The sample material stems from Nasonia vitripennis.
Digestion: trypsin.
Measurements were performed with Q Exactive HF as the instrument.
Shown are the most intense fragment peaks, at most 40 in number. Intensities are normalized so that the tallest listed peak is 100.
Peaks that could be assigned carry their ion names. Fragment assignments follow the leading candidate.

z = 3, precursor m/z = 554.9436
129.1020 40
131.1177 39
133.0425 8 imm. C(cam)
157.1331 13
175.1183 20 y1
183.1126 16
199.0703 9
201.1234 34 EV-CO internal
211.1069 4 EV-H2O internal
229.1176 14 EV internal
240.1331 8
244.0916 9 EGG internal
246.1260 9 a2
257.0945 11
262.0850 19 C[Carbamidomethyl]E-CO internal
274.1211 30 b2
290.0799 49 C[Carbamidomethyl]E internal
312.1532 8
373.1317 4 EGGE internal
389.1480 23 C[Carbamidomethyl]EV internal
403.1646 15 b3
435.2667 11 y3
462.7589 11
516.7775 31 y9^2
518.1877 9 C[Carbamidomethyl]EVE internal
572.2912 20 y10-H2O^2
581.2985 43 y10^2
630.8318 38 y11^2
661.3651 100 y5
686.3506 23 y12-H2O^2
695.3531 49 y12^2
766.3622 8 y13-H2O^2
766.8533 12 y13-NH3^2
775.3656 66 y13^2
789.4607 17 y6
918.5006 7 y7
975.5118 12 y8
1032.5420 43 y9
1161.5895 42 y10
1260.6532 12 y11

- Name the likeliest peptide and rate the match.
  IC[Carbamidomethyl]EVEGGEKPEFLR, secure, 99%

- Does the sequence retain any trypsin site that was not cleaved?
  No missed sites.

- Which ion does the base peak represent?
  The signal at m/z 661.3651 is annotated y5: the last 5 residues (PEFLR), charge 1+.